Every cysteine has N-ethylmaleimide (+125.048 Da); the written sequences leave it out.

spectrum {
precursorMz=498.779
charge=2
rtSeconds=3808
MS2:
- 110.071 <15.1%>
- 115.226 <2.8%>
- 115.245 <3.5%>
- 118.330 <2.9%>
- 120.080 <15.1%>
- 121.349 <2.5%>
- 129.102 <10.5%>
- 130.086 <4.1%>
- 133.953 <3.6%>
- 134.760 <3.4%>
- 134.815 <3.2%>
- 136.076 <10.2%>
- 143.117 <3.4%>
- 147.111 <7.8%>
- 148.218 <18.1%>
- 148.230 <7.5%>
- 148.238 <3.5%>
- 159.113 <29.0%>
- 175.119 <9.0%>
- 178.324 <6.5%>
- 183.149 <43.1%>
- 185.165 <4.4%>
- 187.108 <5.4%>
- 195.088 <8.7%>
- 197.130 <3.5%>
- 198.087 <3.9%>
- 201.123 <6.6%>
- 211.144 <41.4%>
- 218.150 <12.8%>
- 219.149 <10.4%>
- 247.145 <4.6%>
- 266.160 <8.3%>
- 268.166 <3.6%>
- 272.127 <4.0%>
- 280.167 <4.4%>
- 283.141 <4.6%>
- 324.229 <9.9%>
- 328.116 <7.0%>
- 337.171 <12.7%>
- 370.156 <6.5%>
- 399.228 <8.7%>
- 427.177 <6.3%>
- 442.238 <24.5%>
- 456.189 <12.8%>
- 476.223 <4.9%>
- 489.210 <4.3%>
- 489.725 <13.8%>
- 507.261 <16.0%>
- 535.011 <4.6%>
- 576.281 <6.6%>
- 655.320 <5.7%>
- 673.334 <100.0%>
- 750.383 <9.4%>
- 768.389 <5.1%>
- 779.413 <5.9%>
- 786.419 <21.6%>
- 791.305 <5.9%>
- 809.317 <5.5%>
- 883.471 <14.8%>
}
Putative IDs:
- LPLPGWDAK	very strong, 99%
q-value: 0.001
Labelled peaks: {"147.111": "y1", "218.150": "y2", "576.281": "y5", "673.334": "y6", "337.171": "y6^2", "786.419": "y7", "883.471": "y8", "442.238": "y8^2", "211.144": "b2", "324.229": "b3", "779.413": "b7", "129.102": "y1-18", "130.086": "y1-17", "201.123": "y2-17", "655.320": "y6-18", "183.149": "a2", "268.166": "internal-LPG", "456.189": "internal-PGWD"}

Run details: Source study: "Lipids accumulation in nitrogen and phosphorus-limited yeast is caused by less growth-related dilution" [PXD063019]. Organisms in this study: Yarrowia lipolytica and Rhodotorula toruloides. Recorded for this sample: strain: IFO0880; material: cells; method: label-free data-dependent acquisition, Orbitrap Fusion Lumos. The digesting enzyme was trypsin. These are HCD spectra.